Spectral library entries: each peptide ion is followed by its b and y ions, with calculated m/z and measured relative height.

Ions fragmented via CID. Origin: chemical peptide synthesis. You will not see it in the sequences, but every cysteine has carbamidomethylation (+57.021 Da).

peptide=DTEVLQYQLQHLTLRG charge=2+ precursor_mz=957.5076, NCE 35
345.224: I = 69 <y3>;
346.124: I = 120 <b3>;
445.193: I = 173 <b4>;
446.272: I = 359 <y4>;
469.283: I = 17 <y8++>;
533.312: I = 35 <y9++>;
558.277: I = 173 <b5>;
559.356: I = 462 <y5>;
614.844: I = 57 <y10++>;
678.333: I = 33 <b11++>;
678.873: I = 122 <y11++>;
686.336: I = 119 <b6>;
696.415: I = 816 <y6>;
734.875: I = 52 <b12++>;
735.415: I = 447 <y12++>;
784.949: I = 380 <y13++>;
785.399: I = 380 <b13++>;
824.474: I = 587 <y7>;
849.399: I = 297 <b7>;
849.470: I = 297 <y14++>;
899.994: I = 552 <y15++>;
919.992: I = 686 <b15++>;
937.558: I = 488 <y8>;
977.457: I = 68 <b8>;
1065.616: I = 644 <y9>;
1090.542: I = 140 <b9>;
1218.600: I = 69 <b10>;
1228.680: I = 1000 <y10>;
1355.659: I = 205 <b11>;
1356.738: I = 616 <y11>;
1468.743: I = 312 <b12>;
1469.822: I = 412 <y12>;
1568.891: I = 25 <y13>;
1569.791: I = 83 <b13>;
1682.875: I = 46 <b14>;
1798.981: I = 1 <y15>

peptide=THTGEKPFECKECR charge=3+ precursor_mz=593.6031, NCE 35
168.078: I = 1 <y2++>;
175.119: I = 4 <y1>;
199.095: I = 1 <b4++>;
239.114: I = 209 <b2>;
335.150: I = 121 <y2>;
340.162: I = 30 <b3>;
376.663: I = 68 <y5++>;
397.183: I = 2 <b4>;
441.184: I = 12 <y6++>;
449.725: I = 4 <b8++>;
464.192: I = 36 <y3>;
514.246: I = 19 <b9++>;
514.718: I = 19 <y7++>;
526.226: I = 18 <b5>;
563.244: I = 54 <y8++>;
592.287: I = 1 <y4>;
627.292: I = 91 <y9++>;
654.321: I = 13 <b6>;
658.309: I = 15 <b11++>;
691.813: I = 20 <y10++>;
720.324: I = 437 <y11++>;
722.830: I = 73 <b12++>;
751.373: I = 3 <b7>;
752.318: I = 45 <y5>;
770.848: I = 1000 <y12++>;
802.845: I = 10 <b13++>;
839.377: I = 1 <y13++>;
881.360: I = 15 <y6>;
898.442: I = 4 <b8>;
1027.484: I = 17 <b9>;
1028.429: I = 12 <y7>;
1125.482: I = 41 <y8>;
1187.515: I = 1 <b10>;
1382.619: I = 1 <y10>

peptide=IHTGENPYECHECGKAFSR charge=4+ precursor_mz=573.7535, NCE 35
175.119: I = 9 <y1>;
203.455: I = 2 <y5+++>;
205.113: I = 3 <y3++>;
222.462: I = 1 <y6+++>;
251.150: I = 156 <b2>;
262.151: I = 15 <y2>;
318.820: I = 9 <y8+++>;
333.190: I = 11 <y6++>;
352.198: I = 30 <b3>;
364.507: I = 15 <y9+++>;
375.182: I = 28 <b7++>;
409.219: I = 23 <y3>;
413.205: I = 72 <y7++>;
417.850: I = 101 <y10+++>;
446.856: I = 10 <b11+++>;
460.864: I = 31 <y11+++>;
477.727: I = 52 <y8++>;
480.257: I = 64 <y4>;
515.219: I = 84 <y12+++>;
521.235: I = 81 <b9++>;
538.262: I = 105 <b5>;
543.214: I = 88 <b13+++>;
546.256: I = 294 <y9++>;
547.570: I = 427 <y13+++>;
562.221: I = 159 <b14+++>;
585.584: I = 39 <y14+++>;
601.251: I = 16 <b10++>;
604.919: I = 11 <b15+++>;
608.352: I = 21 <y5>;
626.271: I = 237 <y10++>;
628.598: I = 16 <y15+++>;
647.605: I = 221 <y16+++>;
652.305: I = 97 <b6>;
665.373: I = 22 <y6>;
669.780: I = 73 <b11++>;
677.621: I = 21 <b17+++>;
681.288: I = 1000 <y17+++>;
690.793: I = 534 <y11++>;
706.632: I = 12 <b18+++>;
734.302: I = 40 <b12++>;
749.358: I = 7 <b7>;
772.324: I = 111 <y12++>;
814.317: I = 17 <b13++>;
820.851: I = 214 <y13++>;
825.404: I = 11 <y7>;
877.872: I = 44 <y14++>;
906.875: I = 12 <b15++>;
912.421: I = 17 <b8>;
942.394: I = 17 <y15++>;
954.446: I = 3 <y8>;
1015.928: I = 1 <b17++>;
1021.428: I = 2 <y17++>;
1041.464: I = 5 <b9>;
1091.505: I = 1 <y9>

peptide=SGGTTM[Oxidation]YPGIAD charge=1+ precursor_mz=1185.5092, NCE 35
375.187: I = 2 <y4>;
404.178: I = 2 <b5>;
472.240: I = 368 <y5>;
551.213: I = 14 <b6>;
635.304: I = 249 <y6>;
714.276: I = 247 <b7>;
782.339: I = 92 <y7>;
811.329: I = 18 <b8>;
868.351: I = 43 <b9>;
883.387: I = 40 <y8>;
981.435: I = 1000 <b10>;
984.434: I = 15 <y9>;
1041.456: I = 43 <y10>;
1052.472: I = 688 <b11>;
1098.477: I = 5 <y11>

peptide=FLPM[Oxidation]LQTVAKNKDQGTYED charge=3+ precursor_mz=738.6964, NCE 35
261.160: I = 31 <b2>;
263.087: I = 3 <y2>;
358.213: I = 2 <b3>;
426.151: I = 6 <y3>;
478.204: I = 2 <y8++>;
505.248: I = 2 <b4>;
527.198: I = 5 <y4>;
535.225: I = 3 <y9++>;
573.323: I = 5 <b10++>;
584.220: I = 6 <y5>;
599.273: I = 5 <y10++>;
618.332: I = 7 <b5>;
630.344: I = 8 <b11++>;
634.791: I = 10 <y11++>;
684.326: I = 5 <y12++>;
694.392: I = 109 <b12++>;
712.278: I = 36 <y6>;
746.391: I = 2 <b6>;
751.905: I = 11 <b13++>;
798.879: I = 12 <y14++>;
815.935: I = 10 <b14++>;
844.445: I = 8 <b15++>;
847.438: I = 13 <b7>;
855.421: I = 18 <y15++>;
894.969: I = 9 <b16++>;
928.938: I = 26 <y16++>;
946.507: I = 10 <b8>;
955.400: I = 7 <y8>;
976.501: I = 38 <b17++>;
977.465: I = 1000 <y17++>;
1017.544: I = 4 <b9>;
1034.007: I = 2 <y18++>;
1041.022: I = 31 <b18++>;
1069.443: I = 5 <y9>;
1145.639: I = 2 <b10>;
1197.538: I = 1 <y10>;
1259.682: I = 1 <b11>;
1268.575: I = 1 <y11>;
1367.644: I = 1 <y12>

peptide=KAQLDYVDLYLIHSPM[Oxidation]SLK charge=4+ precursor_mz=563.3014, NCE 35
200.139: I = 3 <b2>;
221.145: I = 1 <b4++>;
260.197: I = 3 <y2>;
272.474: I = 5 <y7+++>;
278.658: I = 15 <b5++>;
296.162: I = 5 <y5++>;
310.169: I = 1 <y8+++>;
328.198: I = 23 <b3>;
339.678: I = 4 <y6++>;
347.229: I = 6 <y3>;
360.190: I = 21 <b6++>;
402.218: I = 23 <y10+++>;
408.208: I = 14 <y7++>;
409.724: I = 190 <b7++>;
439.913: I = 49 <y11+++>;
441.282: I = 28 <b4>;
464.750: I = 136 <y8++>;
467.237: I = 56 <b8++>;
478.255: I = 161 <y12+++>;
494.264: I = 9 <y4>;
511.278: I = 107 <y13+++>;
521.292: I = 161 <y9++>;
523.779: I = 69 <b9++>;
556.309: I = 74 <b5>;
591.317: I = 10 <y5>;
602.823: I = 227 <y10++>;
605.311: I = 27 <b10++>;
635.326: I = 8 <b16+++>;
641.669: I = 4 <y16+++>;
659.365: I = 155 <y11++>;
661.853: I = 44 <b11++>;
664.336: I = 24 <b17+++>;
678.349: I = 9 <y6>;
708.034: I = 32 <y18+++>;
716.879: I = 1000 <y12++>;
719.372: I = 340 <b6>;
766.413: I = 86 <y13++>;
815.408: I = 8 <y7>;
818.441: I = 54 <b7>;
830.441: I = 10 <b14++>;
847.945: I = 41 <y14++>;
905.458: I = 2 <y15++>;
928.492: I = 4 <y8>;
933.468: I = 55 <b8>;
952.485: I = 2 <b16++>;
962.000: I = 2 <y16++>;
1041.576: I = 1 <y9>;
1046.552: I = 7 <b9>;
1209.615: I = 1 <b10>